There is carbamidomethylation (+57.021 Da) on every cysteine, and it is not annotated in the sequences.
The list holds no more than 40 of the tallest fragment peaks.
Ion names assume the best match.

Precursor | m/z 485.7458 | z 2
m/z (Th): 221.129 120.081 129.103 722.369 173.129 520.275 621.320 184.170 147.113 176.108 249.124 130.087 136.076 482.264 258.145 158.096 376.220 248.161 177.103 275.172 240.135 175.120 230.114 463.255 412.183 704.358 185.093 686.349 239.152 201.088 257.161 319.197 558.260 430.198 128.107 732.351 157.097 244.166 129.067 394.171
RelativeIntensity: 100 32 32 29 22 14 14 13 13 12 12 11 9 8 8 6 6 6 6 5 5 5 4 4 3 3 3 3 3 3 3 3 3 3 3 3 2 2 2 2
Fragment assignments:
147.113: y1 +K
275.172: y2 +Q
376.220: y3 +T
463.255: y4 +S
520.275: y5 +G
621.320: y6 +T
722.369: y7 +T
249.124: b2 +TF
129.103: y1-H2O
130.087: y1-NH3
257.161: y2-H2O
258.145: y2-NH3
704.358: y7-H2O
221.129: a2
230.114: internal-TQ
120.081: immonium F
Interpretation: TFTTGSTQK (high)
Elemental formula: C41H67N11O16
Calculated mass: 969.4767 Da
Share of listed intensity explained: 69%
Bond coverage: 7 of 8
Residues the ladder does not order: T1-F2

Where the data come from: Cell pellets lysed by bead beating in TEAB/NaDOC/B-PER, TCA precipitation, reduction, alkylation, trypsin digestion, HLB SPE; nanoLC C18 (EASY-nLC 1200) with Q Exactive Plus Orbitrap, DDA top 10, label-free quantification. Recorded for this sample: organism: Clostridium kluyveri-dominated enrichment culture; material: cell pellet; medium: mineral medium. Enzymatic digestion was performed using trypsin. For these spectra the fragmentation method was HCD.